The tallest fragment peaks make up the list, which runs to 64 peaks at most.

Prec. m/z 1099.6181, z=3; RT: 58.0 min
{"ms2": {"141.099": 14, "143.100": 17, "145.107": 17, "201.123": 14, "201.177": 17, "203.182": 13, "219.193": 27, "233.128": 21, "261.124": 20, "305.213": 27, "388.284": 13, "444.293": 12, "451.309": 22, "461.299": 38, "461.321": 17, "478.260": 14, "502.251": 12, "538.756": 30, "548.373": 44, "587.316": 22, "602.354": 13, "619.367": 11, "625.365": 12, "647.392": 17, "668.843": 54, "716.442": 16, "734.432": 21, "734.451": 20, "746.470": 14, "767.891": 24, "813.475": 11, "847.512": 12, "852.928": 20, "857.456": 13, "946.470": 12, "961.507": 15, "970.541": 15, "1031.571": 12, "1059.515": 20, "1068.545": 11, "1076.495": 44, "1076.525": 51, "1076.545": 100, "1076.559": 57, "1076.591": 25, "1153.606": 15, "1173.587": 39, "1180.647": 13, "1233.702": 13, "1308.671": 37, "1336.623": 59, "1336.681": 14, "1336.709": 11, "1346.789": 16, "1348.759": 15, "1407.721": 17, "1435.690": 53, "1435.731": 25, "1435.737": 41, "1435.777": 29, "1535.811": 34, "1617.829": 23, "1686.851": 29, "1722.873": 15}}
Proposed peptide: [iTRAQ8plex]-RPASNMDPYVVTSLIADTTILWK[iTRAQ8plex]P
Certainty: 99%
Could also be: nothing close
Mods: an iTRAQ 8-plex tag on the N-terminus and an iTRAQ 8-plex tag on K23
Molecular formula: C136[13C]14H242N36[15N]2O42S
Monoisotopic mass: 3295.8100 Da
Mass error: +6.8 ppm
Intensity explained: 34%
Bond coverage: 12 of 23
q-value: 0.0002
From protein: Glutamine synthetase (Ahy_B05g075516, A0A444Z1D2)
Position in protein: 334-357
Order taken from the database: P2-S4, N5-M6, T12-S13, A16-L21, K23-P24
Peaks accounted for: y2 +K[iTRAQ8plex]P at 548.37; y3 +W at 734.45; y9 at 1348.76; b1 +[iTRAQ8plex]-R at 461.32; b4 +PAS at 716.44; b6 +NM at 961.51; b7 +D at 1076.55; b8 +P at 1173.59; b9 +Y at 1336.68; b9++ at 668.84; b10 +V at 1435.73; b11++ +V at 767.89; b13 +TS at 1722.87; b7-NH3 at 1059.52; b12-H2O at 1617.83; b13-H2O++ at 852.93; a9 at 1308.67; intact tag at 305.21

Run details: Sample source (organism): Arachis hypogaea. Conditions of this sample: run type: fraction series; material: shell; extract: high-pH reversed-phase peptide fraction; itraq channels: mixed treatment conditions. Protein cleavage by trypsin. Data acquired on TripleTOF 5600.